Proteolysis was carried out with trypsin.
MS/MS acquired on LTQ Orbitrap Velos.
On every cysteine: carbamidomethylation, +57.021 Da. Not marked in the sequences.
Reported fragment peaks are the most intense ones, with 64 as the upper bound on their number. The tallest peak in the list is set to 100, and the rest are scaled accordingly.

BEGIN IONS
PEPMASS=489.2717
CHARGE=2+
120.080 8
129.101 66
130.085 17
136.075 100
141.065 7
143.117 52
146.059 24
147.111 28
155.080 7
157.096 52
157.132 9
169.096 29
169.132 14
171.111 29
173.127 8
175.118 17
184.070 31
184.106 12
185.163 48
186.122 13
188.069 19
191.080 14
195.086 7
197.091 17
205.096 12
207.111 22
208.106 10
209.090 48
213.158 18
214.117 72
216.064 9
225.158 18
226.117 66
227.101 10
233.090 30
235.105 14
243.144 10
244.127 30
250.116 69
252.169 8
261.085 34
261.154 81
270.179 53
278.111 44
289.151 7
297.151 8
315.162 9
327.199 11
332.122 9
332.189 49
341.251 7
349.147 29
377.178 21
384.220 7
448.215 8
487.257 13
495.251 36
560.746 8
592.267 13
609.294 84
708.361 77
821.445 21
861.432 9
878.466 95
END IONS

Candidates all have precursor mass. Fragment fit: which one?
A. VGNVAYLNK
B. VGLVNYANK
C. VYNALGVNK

It's B: VGLVNYANK. The b and y ion matches total 5 for A, 10 for B and 5 for C.

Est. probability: 99%
Marked peaks: 147.111 [y1]; 261.154 [y2]; 332.189 [y3]; 495.251 [y4]; 609.294 [y5]; 708.361 [y6]; 821.445 [y7]; 878.466 [y8]; 157.096 [b2]; 270.179 [b3]; 130.085 [y1-NH3]; 243.144 [y2-H2O]; 244.127 [y2-NH3]; 315.162 [y3-NH3]; 592.267 [y5-NH3]; 861.432 [y8-NH3]; 252.169 [b3-H2O]; 129.101 [a2]; 143.117 [internal GL-CO]; 171.111 [internal GL]; 185.163 [internal LV-CO]; 186.122 [internal VN-CO]; 207.111 [internal YA-CO]; 213.158 [internal LV]; 214.117 [internal VN]; 235.105 [internal YA]; 250.116 [internal NY-CO]; 278.111 [internal NY]; 327.199 [internal LVN]; 349.147 [internal NYA]; 377.178 [internal VNY]; 384.220 [internal GLVN]; 448.215 [internal VNYA]; 136.075 [Imm-Y]